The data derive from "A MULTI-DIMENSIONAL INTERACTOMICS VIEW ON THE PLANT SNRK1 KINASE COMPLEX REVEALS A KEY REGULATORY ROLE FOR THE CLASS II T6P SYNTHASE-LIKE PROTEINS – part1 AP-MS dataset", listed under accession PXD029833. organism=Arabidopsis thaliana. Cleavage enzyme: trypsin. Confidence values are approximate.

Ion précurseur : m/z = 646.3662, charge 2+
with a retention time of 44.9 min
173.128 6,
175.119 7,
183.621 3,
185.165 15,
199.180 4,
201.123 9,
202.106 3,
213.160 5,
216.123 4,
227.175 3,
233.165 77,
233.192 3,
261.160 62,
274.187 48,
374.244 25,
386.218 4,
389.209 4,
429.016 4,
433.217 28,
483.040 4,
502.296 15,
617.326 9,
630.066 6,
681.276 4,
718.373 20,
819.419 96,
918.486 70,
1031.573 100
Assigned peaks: 175.12 y1 +R, 274.19 y2 +V, 502.30 y4 +LD, 617.33 y5 +D, 718.37 y6 +T, 819.42 y7 +T, 918.49 y8 +V, 1031.57 y9 +L, 261.16 b2 +FI, 374.24 b3 +L, 233.17 a2, 173.13 VT-CO internal, 185.17 LV-CO internal, 199.18 IL-CO internal, 201.12 VT internal, 213.16 LV internal, 227.18 IL internal
First choice: FILVTTDLDVR
Confidence in the match: 99%
Theoretical neutral mass: 1290.7184 Da
Mass error: -0.4 ppm
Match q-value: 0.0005
Neutral mass: 1290.718 Da
Stretches of unproven order: F1-I2, L8-D9